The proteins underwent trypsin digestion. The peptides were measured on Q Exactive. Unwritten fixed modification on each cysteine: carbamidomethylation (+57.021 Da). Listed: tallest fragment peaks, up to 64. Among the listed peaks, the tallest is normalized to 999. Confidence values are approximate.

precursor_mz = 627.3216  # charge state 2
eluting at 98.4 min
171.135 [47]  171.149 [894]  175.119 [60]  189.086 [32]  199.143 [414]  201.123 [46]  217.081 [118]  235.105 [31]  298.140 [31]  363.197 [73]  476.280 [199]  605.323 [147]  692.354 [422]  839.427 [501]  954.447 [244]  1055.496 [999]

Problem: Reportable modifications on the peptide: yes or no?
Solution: No, nothing to report.

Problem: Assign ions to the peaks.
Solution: 175.119 [y1 +R]; 363.197 [y3 +TS]; 476.280 [y4 +I]; 605.323 [y5 +E]; 692.354 [y6 +S]; 839.427 [y7 +F]; 954.447 [y8 +D]; 1055.496 [y9 +T]; 199.143 [b2 +VV]; 171.149 [a2]; 189.086 [int TS]; 201.123 [int VT]; 217.081 [int TD]; 235.105 [int FS]

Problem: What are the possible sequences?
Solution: VVTDFSEITSR
P(correct): 99%
Close rivals: none in contention

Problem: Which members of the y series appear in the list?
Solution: y1, y3, y4, y5, y6, y7, y8 and y9.

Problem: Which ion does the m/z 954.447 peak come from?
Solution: m/z 954.447, ion y8, the last 8 residues (DFSEITSR), charge 1+.

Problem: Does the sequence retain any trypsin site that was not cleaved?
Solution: No, none.